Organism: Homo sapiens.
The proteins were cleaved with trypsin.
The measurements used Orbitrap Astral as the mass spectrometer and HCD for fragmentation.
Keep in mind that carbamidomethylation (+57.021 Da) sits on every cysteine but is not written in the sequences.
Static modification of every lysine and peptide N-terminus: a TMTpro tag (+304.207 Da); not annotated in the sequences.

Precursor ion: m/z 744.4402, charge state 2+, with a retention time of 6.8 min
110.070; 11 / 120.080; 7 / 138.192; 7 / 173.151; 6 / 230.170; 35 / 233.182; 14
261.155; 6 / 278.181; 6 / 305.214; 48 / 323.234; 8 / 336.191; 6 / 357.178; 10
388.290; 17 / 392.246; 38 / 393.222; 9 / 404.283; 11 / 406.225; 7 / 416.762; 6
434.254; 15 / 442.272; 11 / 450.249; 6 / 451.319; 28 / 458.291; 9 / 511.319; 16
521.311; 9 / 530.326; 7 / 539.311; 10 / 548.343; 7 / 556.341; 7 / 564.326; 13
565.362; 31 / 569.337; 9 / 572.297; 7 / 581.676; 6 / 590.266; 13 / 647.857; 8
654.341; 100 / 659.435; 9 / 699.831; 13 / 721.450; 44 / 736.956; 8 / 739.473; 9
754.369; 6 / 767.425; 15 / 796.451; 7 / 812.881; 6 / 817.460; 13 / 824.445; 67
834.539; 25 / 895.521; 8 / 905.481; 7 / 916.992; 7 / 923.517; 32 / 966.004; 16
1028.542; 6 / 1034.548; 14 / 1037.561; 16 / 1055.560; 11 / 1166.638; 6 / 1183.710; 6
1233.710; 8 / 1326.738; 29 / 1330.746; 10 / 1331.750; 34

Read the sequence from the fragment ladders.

The precursor has m/z 744.4402 and charge 2+, which gives a neutral mass of 1486.866 Da.

y series from the C-terminal end, starting value H2O + H+ (19.018):
y1 451.319: +432.301 = K(+304.21)
y2 565.362: +114.043 = N
y(n) 721.450: +156.088 = a mass that would fit R, or G + V
y(n) 834.539: +113.089 = L/I
Interval from the last y ion to the full peptide (MH+): 653.33 = a mass that would fit W + Y, after taking off the terminal +304.21

With a proton (1.007) as the starting point, the b ladder from the N-terminus reads:
b1 392.246: +391.239 = S with the terminal +304.21
b2 539.311: +147.065 = F
b3 654.341: +115.030 = D
b4 767.425: +113.084 = L/I
b5 824.445: +57.020 = G
b6 923.517: +99.072 = V
b7 1037.561: +114.044 = N
Between the last b ion and the whole peptide (MH+ - H2O): 432.30 = K(+304.21)

The matched sequence, SFDIGVNK, has a theoretical mass of 1486.864 Da. The steps do not tell L from I, so the letters chosen there are not shown by the ladders.

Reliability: 0.99
Peak assignments:
- 120.08: immonium F
- 305.21: whole tag
- 392.25: b1
- 451.32: y1
- 511.32: a2
- 539.31: b2
- 565.36: y2
- 654.34: b3
- 721.45: y4
- 767.43: b4
- 796.45: a5
- 824.45: b5
- 834.54: y5
- 895.52: a6
- 923.52: b6
- 1037.56: b7